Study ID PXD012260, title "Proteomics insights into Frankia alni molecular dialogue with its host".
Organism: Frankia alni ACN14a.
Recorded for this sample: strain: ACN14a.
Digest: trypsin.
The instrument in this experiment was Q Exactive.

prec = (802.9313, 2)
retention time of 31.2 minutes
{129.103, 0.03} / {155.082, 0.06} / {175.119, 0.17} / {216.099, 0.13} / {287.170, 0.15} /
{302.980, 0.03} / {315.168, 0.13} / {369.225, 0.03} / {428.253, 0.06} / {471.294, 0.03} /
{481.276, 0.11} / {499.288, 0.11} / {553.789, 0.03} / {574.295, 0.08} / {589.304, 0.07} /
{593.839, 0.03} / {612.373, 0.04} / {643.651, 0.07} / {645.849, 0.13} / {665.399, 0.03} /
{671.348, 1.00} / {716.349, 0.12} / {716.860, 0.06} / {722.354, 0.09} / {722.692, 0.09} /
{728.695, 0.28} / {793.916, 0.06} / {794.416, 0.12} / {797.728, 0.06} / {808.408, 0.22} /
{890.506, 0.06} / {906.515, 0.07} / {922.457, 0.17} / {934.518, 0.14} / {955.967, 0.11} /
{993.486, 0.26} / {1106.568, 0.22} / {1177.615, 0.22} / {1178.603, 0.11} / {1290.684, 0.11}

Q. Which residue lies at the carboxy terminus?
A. Arginine, symbol R.

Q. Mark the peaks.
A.
- 175.119: y1 +R
- 574.295: y6
- 671.348: y7 +P
- 808.408: y8 +H
- 922.457: y9 +N
- 993.486: y10 +A
- 1106.568: y11 +L
- 553.789: y11(2+)
- 1177.615: y12 +A
- 589.304: y12(2+)
- 1290.684: y13 +L
- 645.849: y13(2+)
- 216.099: b3 +TGG
- 315.168: b4 +V
- 428.253: b5 +L
- 499.288: b6 +A
- 612.373: b7 +L
- 934.518: b10 +ANH
- 481.276: b6-H2O
- 665.399: b8-H2O
- 287.170: a4
- 471.294: a6
- 906.515: a10
- 793.916: precursor-H2O(2+)
- 794.416: precursor-NH3(2+)

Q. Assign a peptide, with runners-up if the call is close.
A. TGGVLALANHPPSGASR
Est. probability: 99%

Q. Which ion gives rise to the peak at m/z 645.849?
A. At m/z 645.849 the ion is y13(2+), which denotes the last 13 residues (LALANHPPSGASR), charge 2+.

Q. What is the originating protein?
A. Penicillin-binding protein transpeptidase domain-containing protein (FRAAL5852, Q0RDI5), residues 311 to 327.

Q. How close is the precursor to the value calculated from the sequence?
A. The error is +3.1 ppm, given a calculated m/z of 802.9288.